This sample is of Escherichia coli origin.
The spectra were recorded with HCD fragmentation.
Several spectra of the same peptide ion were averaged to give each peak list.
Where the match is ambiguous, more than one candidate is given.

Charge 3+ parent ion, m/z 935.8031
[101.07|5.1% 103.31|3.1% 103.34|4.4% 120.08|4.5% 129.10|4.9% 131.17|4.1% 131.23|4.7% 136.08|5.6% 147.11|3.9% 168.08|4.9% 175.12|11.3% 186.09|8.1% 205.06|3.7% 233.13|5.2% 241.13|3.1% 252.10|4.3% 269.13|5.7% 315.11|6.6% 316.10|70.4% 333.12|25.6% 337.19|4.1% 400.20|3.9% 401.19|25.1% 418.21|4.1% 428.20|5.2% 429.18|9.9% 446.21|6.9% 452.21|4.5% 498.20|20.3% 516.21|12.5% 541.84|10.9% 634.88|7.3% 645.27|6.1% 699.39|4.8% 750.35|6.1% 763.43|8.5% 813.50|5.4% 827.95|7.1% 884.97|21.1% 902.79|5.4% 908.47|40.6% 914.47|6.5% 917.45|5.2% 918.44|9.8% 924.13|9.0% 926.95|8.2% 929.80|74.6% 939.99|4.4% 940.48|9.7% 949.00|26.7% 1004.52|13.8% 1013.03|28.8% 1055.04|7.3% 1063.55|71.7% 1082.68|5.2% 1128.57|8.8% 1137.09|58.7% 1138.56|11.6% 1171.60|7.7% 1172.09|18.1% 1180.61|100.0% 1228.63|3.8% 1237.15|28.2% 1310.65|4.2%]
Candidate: QGM[+15.9949]ISFTQQNEQEADRIGIQVLQR (99%)
Bond coverage: 15 of 23
Protein: Beta-barrel assembly-enhancing protease (bepA, P66948)
Taxon: Escherichia coli
Order not shown by the fragments: Q1-G2, A14-D15, R16-I17, G18-Q23
Interpreted peaks: 101.07 -> a1, 120.08 -> imm(F), 168.08 -> b2-H2O, 175.12 -> y1, 186.09 -> b2, 205.06 -> internal GM[+15.9949], 269.13 -> b3-CH4SO, 315.11 -> b3-H2O, 316.10 -> b3-NH3, 333.12 -> b3, 418.21 -> a4, 428.20 -> b4-H2O, 429.18 -> b4-NH3, 446.21 -> b4, 516.21 -> b5-NH3, 541.84 -> y9^2+, 634.88 -> y11^2+, 699.39 -> y12^2+, 763.43 -> y13^2+, 813.50 -> y7, 827.95 -> y14^2+, 884.97 -> y15^2+, 914.47 -> p-CH4SO^3+, 929.80 -> p-H2O^3+, 939.99 -> y16-H2O^2+, 940.48 -> y16-NH3^2+, 949.00 -> y16^2+, 1004.52 -> y17-NH3^2+, 1013.03 -> y17^2+, 1055.04 -> y18-NH3^2+, 1063.55 -> y18^2+, 1082.68 -> y9, 1128.57 -> y19-NH3^2+, 1137.09 -> y19^2+, 1171.60 -> y20-H2O^2+, 1172.09 -> y20-NH3^2+, 1180.61 -> y20^2+, 1228.63 -> y21-NH3^2+, 1237.15 -> y21^2+, 1310.65 -> y22^2+